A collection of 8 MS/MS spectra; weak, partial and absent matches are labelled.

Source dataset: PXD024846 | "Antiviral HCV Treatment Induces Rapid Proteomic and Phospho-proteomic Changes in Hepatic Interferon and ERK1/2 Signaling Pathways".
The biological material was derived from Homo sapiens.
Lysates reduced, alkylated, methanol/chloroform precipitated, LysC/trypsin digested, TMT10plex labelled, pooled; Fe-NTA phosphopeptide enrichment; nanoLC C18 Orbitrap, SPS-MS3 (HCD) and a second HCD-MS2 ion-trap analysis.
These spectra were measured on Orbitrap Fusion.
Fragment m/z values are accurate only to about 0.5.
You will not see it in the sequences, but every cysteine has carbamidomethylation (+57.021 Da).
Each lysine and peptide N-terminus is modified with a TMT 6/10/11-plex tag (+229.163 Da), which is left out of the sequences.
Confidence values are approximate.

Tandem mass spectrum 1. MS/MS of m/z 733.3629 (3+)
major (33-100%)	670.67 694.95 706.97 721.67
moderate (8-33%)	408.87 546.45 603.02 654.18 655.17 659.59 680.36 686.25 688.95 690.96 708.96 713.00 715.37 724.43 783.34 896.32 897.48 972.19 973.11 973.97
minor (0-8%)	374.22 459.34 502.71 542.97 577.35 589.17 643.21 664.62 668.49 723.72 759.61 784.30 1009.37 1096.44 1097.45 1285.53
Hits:
#1 KCS[Phospho]TSSLLEACTFR, probability 0.85
#2 KCST[Phospho]SSLLEACTFR, probability 0.10
#3 KCSTS[Phospho]SLLEACTFR, probability 0.05
Peak labels, taking the likeliest candidate:
y5	654.18
y6 +E	783.34
y7 +L	896.32
y8 +L	1009.37
y9 +S	1096.44
b2++ +KC	374.22
b3-H3PO4++	408.87
b4-H3PO4++	459.34
b5-H3PO4++	502.71
b6-H3PO4++	546.45
b7-NH3	1285.53
b7-H3PO4++	603.02
b8-H3PO4++	659.59
b9-H3PO4++	723.72
b10-H3PO4++	759.61
y5 iso1	655.17
y6 iso1	784.30

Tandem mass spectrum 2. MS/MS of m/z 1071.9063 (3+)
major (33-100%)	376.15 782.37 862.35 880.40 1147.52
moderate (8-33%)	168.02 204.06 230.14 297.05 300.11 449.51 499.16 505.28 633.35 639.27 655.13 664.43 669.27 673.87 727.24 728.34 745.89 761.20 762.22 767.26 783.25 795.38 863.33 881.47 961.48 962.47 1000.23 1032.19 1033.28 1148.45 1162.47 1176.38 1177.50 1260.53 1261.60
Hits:
#1 SLS[Phospho]GLLPAQTSLEYALLDAVTQQEK, probability 0.65
#2 S[Phospho]LSGLLPAQTSLEYALLDAVTQQEK, probability 0.30
Peak labels, taking the likeliest candidate:
y1 +K	376.15
y2 +E	505.28
y3 +Q	633.35
y4 +Q	761.20
y5 +T	862.35
y6 +V	961.48
y8 +DA	1147.52
b5	767.26
b6 +L	880.40
b10++	639.27
b3-H3PO4	499.16
b5-H3PO4	669.27
b6-H3PO4	782.37
b9 or b20++	1176.38
y9 or b10-NH3	1260.53
y4 iso1	762.22
b6-H3PO4 iso1	783.25
y5 iso1	863.33
b6 iso1	881.47
y8 iso1	1148.45

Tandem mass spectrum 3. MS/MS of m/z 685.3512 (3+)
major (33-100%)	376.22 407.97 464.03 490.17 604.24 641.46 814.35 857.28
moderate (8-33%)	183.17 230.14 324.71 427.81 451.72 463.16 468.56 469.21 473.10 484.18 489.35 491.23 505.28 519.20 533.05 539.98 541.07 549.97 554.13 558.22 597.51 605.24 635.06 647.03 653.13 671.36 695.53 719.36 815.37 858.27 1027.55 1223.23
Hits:
#1 TCPSLS[Phospho]PTSPLNNK, probability 0.65
#2 TCPS[Phospho]LSPTSPLNNK, probability 0.20
#3 TCPSLSPTS[Phospho]PLNNK, probability 0.10
Peak labels, taking the likeliest candidate:
y1 +K	376.22
y2 +N	490.17
y3 +N	604.24
y5 +PL	814.35
y5++	407.97
y10-H3PO4++	641.46
b6-H3PO4	857.28
a2	463.16
b2-H2O or y2-NH3	473.10
y3 iso1	605.24
y5 iso1	815.37

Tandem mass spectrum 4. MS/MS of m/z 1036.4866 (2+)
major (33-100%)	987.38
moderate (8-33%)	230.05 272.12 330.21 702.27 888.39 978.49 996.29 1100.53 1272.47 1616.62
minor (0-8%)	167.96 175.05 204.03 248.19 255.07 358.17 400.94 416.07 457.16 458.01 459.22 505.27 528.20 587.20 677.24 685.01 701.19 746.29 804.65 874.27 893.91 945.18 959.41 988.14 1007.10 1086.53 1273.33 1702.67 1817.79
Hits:
#1 QTQDWVLQS[Phospho]FEEPR, probability 0.99
Peak labels:
y1 +R	175.05
y2 +P	272.12
y5 +FEE	677.24
b1 +Q	358.17
b2 +T	459.22
b3 +Q	587.20
b4 +D	702.27
b5 +W	888.39
b7 +VL	1100.53
y2-NH3	255.07
y6-H3PO4	746.29
y7-H3PO4	874.27
y9-H3PO4	1086.53
y10-H3PO4	1272.47
y13-H3PO4	1616.62
b12-H3PO4	1702.67
a1	330.21
a6	959.41
y10-H3PO4 iso1	1273.33

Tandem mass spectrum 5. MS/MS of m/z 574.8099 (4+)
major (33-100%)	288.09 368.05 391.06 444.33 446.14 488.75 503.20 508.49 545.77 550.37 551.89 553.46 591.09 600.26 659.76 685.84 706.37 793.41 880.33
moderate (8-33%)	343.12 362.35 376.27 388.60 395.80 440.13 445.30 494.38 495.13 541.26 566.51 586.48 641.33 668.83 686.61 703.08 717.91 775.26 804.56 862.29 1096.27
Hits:
#1 LTFDSSFS[Phospho]PNTGKK, probability 0.95
Peak labels:
y1 +K	376.27
y3++ +GK	395.80
y6++ +PNT	551.89
b1 +L	343.12
b2 +T	444.33
b4 +FD	706.37
b5 +S	793.41
b6 +S	880.33
y7-H3PO4++	586.48
y11-H3PO4++	804.56
prec-H3PO4++++	550.37

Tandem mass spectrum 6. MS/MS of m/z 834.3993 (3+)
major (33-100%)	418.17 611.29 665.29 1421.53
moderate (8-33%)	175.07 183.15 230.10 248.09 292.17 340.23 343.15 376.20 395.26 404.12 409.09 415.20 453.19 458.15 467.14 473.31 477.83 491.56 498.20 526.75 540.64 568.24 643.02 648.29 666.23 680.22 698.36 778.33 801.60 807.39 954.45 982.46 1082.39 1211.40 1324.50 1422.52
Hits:
#1 ANT[Phospho]LSHFPIECQEPPQPAR, probability 0.90
#2 ANTLS[Phospho]HFPIECQEPPQPAR, probability 0.10
Peak labels, taking the likeliest candidate:
y1 +R	175.07
y3 +PA	343.15
y5 +PQ	568.24
y6 +P	665.29
y9 +CQE	1082.39
y10 +E	1211.40
y11 +I	1324.50
y12 +P	1421.53
b2 +AN	415.20
b6++	467.14
y4-H2O	453.19
y6-NH3	648.29
b3-H3PO4	498.20
b4-H3PO4	611.29
b5-H3PO4	698.36
b5-H2O	778.33
b6-H3PO4++	418.17
b7-H3PO4	982.46
b7-H3PO4++	491.56
b7++ or b8-H3PO4++	540.64
prec-H3PO4+++	801.60
y6 iso1	666.23
y12 iso1	1422.52

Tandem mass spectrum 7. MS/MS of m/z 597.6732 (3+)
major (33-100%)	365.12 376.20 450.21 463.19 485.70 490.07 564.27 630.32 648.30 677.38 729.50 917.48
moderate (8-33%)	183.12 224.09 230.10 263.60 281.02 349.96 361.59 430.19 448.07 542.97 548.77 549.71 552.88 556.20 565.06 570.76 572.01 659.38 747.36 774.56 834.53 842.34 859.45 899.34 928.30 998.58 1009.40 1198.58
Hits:
#1 FLASVST[Phospho]VLTSK, probability 0.80
#2 FLASVS[Phospho]TVLTSK, probability 0.15
Peak labels, taking the likeliest candidate:
y1 +K	376.20
y2 +S	463.19
y3 +T	564.27
y4 +L	677.38
b4	648.30
b5 +V	747.36
b6 +S	834.53
y6-H3PO4	859.45
y6-H3PO4++	430.19
b4-H2O	630.32
b7-H3PO4	917.48
b8-H2O++	548.77
y4-H2O or b11-H3PO4++	659.38

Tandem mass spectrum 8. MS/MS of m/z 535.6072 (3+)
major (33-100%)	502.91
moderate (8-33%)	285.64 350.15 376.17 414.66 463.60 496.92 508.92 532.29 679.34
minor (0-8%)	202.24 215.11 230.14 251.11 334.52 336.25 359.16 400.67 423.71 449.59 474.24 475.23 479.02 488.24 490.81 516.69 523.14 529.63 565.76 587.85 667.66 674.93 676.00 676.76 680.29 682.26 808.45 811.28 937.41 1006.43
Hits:
#1 RDS[Phospho]EEFGVK, probability 0.99
Peak labels:
y1 +K	376.17
y2 +V	475.23
y3 +G	532.29
y4 +F	679.34
y5 +E	808.45
y6 +E	937.41
b2++ +RD	251.11
b3++ +S[Phospho]	334.52
b5++ +EE	463.60
b7++ +FG	565.76
y7-H3PO4	1006.43
b3-H3PO4++	285.64
b4-H3PO4++	350.15
b5-H3PO4++	414.66
b6-H3PO4++	488.24
prec-H3PO4+++	502.91
prec-H2O+++	529.63
y4 iso1	680.29